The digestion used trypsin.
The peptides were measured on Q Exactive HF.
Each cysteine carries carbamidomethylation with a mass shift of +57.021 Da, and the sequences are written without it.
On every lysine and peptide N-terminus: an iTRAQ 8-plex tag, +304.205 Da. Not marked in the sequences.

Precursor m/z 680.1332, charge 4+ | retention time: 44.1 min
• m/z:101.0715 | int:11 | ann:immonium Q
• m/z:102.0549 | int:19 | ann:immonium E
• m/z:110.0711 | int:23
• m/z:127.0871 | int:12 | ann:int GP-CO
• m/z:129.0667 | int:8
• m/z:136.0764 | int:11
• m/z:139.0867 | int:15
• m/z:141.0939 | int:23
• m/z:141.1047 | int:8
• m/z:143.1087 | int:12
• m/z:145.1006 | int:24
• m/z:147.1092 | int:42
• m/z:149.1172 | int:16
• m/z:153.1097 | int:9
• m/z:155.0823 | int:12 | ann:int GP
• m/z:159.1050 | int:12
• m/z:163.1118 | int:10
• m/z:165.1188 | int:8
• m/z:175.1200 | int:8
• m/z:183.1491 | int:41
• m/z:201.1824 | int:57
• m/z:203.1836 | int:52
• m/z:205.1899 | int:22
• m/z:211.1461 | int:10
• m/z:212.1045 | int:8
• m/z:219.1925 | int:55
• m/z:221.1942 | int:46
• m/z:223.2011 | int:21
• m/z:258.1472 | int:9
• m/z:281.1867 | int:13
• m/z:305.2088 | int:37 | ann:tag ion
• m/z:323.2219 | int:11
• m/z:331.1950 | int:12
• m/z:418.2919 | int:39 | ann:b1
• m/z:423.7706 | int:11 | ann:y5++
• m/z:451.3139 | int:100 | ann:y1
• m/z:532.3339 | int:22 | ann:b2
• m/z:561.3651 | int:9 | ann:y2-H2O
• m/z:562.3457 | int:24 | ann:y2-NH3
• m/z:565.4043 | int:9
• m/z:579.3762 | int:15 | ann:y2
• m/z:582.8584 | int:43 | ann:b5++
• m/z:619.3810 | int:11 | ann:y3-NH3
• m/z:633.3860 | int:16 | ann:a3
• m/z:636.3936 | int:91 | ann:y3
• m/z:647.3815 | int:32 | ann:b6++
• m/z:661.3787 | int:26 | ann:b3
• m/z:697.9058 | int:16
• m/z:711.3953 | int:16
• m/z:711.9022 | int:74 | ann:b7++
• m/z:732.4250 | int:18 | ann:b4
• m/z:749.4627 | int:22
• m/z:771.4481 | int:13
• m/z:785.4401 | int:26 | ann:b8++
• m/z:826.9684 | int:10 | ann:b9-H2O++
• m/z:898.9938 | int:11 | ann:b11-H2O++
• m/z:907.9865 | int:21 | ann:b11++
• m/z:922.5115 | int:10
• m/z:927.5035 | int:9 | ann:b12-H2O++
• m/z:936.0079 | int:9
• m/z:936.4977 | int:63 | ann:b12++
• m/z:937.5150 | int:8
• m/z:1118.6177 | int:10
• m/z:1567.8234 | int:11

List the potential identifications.
LNEAKEEFTSGGPLGQK
Assignment confidence: confident, 99%

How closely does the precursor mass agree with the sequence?
That is an error of -4.7 ppm, since the calculated m/z is 680.1364.